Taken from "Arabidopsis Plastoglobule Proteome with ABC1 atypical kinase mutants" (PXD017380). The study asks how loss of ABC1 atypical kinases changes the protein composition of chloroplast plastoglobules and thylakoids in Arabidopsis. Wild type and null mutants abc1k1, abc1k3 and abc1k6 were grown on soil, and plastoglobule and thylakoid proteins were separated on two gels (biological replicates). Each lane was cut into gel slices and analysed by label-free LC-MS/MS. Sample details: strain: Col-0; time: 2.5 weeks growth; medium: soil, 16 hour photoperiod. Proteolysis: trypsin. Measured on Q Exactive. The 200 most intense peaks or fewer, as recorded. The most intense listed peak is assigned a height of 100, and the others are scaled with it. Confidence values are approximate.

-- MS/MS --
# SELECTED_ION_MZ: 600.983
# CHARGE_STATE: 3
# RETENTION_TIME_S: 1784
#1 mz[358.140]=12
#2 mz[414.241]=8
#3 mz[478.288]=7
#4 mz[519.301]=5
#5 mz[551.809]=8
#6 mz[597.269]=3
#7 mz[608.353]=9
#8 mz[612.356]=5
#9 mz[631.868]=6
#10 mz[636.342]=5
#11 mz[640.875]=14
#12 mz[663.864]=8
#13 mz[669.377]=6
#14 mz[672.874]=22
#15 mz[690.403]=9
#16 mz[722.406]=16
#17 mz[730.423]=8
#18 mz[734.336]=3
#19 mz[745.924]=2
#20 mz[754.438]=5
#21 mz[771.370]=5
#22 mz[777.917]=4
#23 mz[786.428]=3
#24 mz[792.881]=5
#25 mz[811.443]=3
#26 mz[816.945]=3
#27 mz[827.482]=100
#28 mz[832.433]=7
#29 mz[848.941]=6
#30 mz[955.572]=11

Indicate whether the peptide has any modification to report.
Yes, namely oxidation on M7.

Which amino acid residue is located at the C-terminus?
Residue: arginine (R).

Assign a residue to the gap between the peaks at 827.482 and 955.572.
The two peaks differ by 128.090; this matches lysine (K), residue mass 128.095.

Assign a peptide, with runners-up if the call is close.
NDQVELM[Oxidation]KPGATVNLR
Conf.: 99%

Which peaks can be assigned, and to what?
b3+ at 358.140, y8++ at 414.241, y9++ at 478.288, y10++ at 551.809, y11++ at 608.353, y12-CH4SO++ at 640.875, y12-H2O++ at 663.864, y12++ at 672.874, y13-CH4SO++ at 690.403, y13++ at 722.406, y7+ at 730.423, y14-CH4SO++ at 754.438, y14-NH3++ at 777.917, y14++ at 786.428, y8+ at 827.482, y9+ at 955.572